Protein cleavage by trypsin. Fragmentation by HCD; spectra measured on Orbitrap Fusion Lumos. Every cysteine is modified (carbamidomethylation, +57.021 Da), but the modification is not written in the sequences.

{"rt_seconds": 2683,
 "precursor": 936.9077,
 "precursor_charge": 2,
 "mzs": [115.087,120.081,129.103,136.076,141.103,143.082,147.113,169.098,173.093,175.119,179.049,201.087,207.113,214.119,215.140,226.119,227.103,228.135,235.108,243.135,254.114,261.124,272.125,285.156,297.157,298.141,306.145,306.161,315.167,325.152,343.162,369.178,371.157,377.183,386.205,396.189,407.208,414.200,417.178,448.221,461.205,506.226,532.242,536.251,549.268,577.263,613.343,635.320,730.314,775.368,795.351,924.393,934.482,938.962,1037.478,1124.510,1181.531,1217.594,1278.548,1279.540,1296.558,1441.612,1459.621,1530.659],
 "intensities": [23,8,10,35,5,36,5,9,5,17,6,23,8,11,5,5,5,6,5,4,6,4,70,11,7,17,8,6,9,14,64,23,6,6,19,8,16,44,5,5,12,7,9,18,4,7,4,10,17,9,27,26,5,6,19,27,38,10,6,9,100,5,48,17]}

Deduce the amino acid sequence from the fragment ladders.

The precursor sits at m/z 936.9077 with charge 2+, so the neutral mass is 1871.801 Da.

y ladder, starting at 19.018 for water plus a proton, read from the C-terminus:
y1 175.119: +156.101 = R
y2 306.161: +131.042 = M
y3 407.208: +101.047 = T
y4 536.251: +129.043 = E
y5 635.320: +99.069 = V
y6 795.351: +160.031 = C(+57.02)
y7 924.393: +129.042 = E
y8 1037.478: +113.085 = L/I
y9 1124.510: +87.032 = S
y10 1181.531: +57.021 = G
y11 1296.558: +115.027 = a gap consistent with D
y12 1459.621: +163.063 = Y
y13 1530.659: +71.038 = A
Intact peptide (MH+) less the final y ion: 342.15 = a gap, left open

b series, reading in from the N-terminus, initial value a proton (1.007):
b2 143.082: +142.075 = a gap consistent with A + A
b3 272.125: +129.043 = E
b4 343.162: +71.037 = A
b5 414.200: +71.038 = A
b6 577.263: +163.063 = Y

So far the sequence reads <gap 142.075>EAAY<gap 115.027>GSLECVETMR, with masses in place of the unread parts. I and L are not distinguished.

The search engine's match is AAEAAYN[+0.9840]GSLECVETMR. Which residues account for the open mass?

142.075: AA, 142.074 by calculation
115.027: N[+0.9840], 115.027 by calculation
Total: 1871.803 Da calculated, 1871.801 Da from the precursor.

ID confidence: near certain, 99%
Marked peaks: 115.087 -> a2 | 136.076 -> imm Y | 143.082 -> b2 | 173.093 -> int. AE-CO | 175.119 -> y1 | 201.087 -> int. AE | 207.113 -> int. AY-CO | 215.140 -> int. LE-CO | 235.108 -> int. AY | 243.135 -> int. LE | 254.114 -> b3-H2O | 272.125 -> b3 | 306.145 -> int. AAY | 306.161 -> y2 | 315.167 -> a4 | 325.152 -> b4-H2O | 343.162 -> b4 | 386.205 -> a5 | 396.189 -> b5-H2O | 407.208 -> y3 | 414.200 -> b5 | 461.205 -> int. VETM | 536.251 -> y4 | 549.268 -> a6 | 577.263 -> b6 | 635.320 -> y5 | 730.314 -> y12^2 | 795.351 -> y6 | 924.393 -> y7 | 1037.478 -> y8 | 1124.510 -> y9 | 1181.531 -> y10 | 1278.548 -> y11-H2O | 1279.540 -> y11-NH3 | 1296.558 -> y11 | 1441.612 -> y12-H2O | 1459.621 -> y12 | 1530.659 -> y13